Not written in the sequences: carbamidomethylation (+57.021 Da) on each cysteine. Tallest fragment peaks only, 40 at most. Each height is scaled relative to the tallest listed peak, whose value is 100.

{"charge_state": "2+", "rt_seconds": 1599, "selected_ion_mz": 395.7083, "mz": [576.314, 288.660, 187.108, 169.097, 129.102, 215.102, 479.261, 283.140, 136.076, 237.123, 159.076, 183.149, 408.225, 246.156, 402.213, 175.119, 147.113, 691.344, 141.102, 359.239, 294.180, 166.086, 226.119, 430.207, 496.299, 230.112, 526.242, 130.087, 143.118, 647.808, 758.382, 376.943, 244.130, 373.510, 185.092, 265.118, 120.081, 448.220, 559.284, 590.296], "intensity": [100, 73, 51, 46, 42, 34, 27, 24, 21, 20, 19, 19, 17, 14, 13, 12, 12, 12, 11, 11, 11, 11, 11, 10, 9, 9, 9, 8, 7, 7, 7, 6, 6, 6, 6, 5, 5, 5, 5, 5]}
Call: VDPANFK (prob. 0.99)
Modifications: none
Chemical formula: C36H55N9O11
Calculated mass: 789.4021 Da
Mass error: -0.1 ppm
Explained intensity: 67%
Bonds covered: 6 of 6
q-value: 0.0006
Order taken from the database: none
Interpreted peaks: 120.081 imm F, 129.102 y1-H2O, 130.087 y1-NH3, 141.102 int PA-CO, 147.113 y1, 169.097 int PA, 187.108 a2, 215.102 b2, 283.140 int PAN, 288.660 y5++, 294.180 y2, 408.225 y3, 430.207 int PANF, 479.261 y4, 559.284 y5-NH3, 576.314 y5, 691.344 y6

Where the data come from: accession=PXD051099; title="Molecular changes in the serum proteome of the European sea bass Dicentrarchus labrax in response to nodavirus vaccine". Source species: Dicentrarchus labrax. The protein sample was treated with trypsin for digestion. The instrument was Orbitrap Exploris 480.